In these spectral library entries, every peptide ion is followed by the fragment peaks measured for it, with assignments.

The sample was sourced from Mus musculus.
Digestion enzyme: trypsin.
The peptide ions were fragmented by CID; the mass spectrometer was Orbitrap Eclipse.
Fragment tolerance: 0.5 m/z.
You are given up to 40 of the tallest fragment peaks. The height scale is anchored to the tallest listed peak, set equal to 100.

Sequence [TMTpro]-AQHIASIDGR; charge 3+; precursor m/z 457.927
232.2 37 y2
307.2 13
321.1 83 b3^2
321.8 8
323.2 2
363.8 13
376.3 3 b1
376.9 2
377.8 77 b4^2
413.4 40 b5^2
422.0 4
434.6 7
435.2 2
435.6 2
436.8 6
442.0 5
443.0 2
443.8 4
446.2 6
447.9 5
448.9 8
449.6 2
450.3 3
451.6 5
504.5 34 b2 or b7-H2O^2
514.9 2
547.4 28 y5
562.0 3
570.3 4
571.1 75 b8^2
600.5 3
606.5 2
607.2 2
608.0 3
609.1 11
618.5 100 y6
620.0 3
641.5 26 b3
731.4 16 y7
732.6 2 y7 isotope
Estimated confidence: firm, 99%

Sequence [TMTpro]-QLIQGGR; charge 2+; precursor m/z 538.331
175.2 4 y1
230.1 4
272.0 4 y3-NH3
288.2 3
323.2 3
400.3 3 y4-NH3
433.3 16 b1
517.3 12
518.5 3
529.9 48
532.2 3
546.4 8 b2
643.5 9 y6
645.7 5
659.5 18 b3
663.6 3
717.9 3
719.9 5
720.7 3
726.4 5
727.1 7
728.2 8
729.3 27
787.5 15 b4
843.5 3
846.7 9
901.5 15 b6
903.6 3
914.5 32
915.5 26
916.5 12
917.5 9
918.6 15
919.6 35
920.5 100
921.6 35
943.5 3
947.4 3
948.5 3
949.5 5
Estimated confidence: firm, 98%

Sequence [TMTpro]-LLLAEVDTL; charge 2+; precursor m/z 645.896
233.1 4 y2
263.4 3
348.3 4 y3
418.2 6 b1
422.5 7
429.4 7
451.3 5
472.2 13
512.8 3
531.2 6
541.0 3
558.2 3 y5-H2O
566.5 4
571.2 9
571.8 4
579.6 3
580.4 77
587.2 9
587.9 6
591.0 6
598.2 5
622.6 4
623.0 3
627.0 4
627.8 24
628.4 5
634.1 3
636.9 100 prec-H2O^2
661.6 4
715.5 4 b4
721.6 3
734.1 3
755.2 4
774.7 4
844.5 16 b5
873.5 4 y8
924.5 3
943.6 15 b6
1058.6 14 b7
1135.5 3
Estimated confidence: firm, 99%